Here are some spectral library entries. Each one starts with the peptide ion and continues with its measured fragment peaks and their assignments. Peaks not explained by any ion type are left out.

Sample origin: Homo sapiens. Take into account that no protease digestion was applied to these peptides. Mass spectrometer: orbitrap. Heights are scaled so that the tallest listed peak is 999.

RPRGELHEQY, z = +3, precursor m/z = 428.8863
136.076 191 immonium Y
182.082 95 y1
292.130 78 y2-18
293.115 91 y2-17
423.213 20 precursor-17^3
568.333 72 a5
579.301 61 b5-17
596.330 329 b5
681.418 158 a6
692.386 116 b6-17
709.414 253 b6
818.477 999 a7
829.444 105 b7-17
846.472 876 b7
947.520 200 a8
958.487 50 b8-17
975.515 380 b8
1075.579 51 a9
1103.569 156 b9
Confidence: 99%

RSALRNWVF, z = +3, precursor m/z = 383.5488
120.081 475 immonium F
159.092 115 immonium W
166.087 215 y1
315.178 27 b3
428.263 28 b4
567.339 31 b5-17
584.366 187 b5
670.413 167 a6
681.381 103 b6-17
698.408 451 b6
856.492 999 a7
884.490 208 b7
955.561 338 a8
983.555 21 b8
Confidence: 99%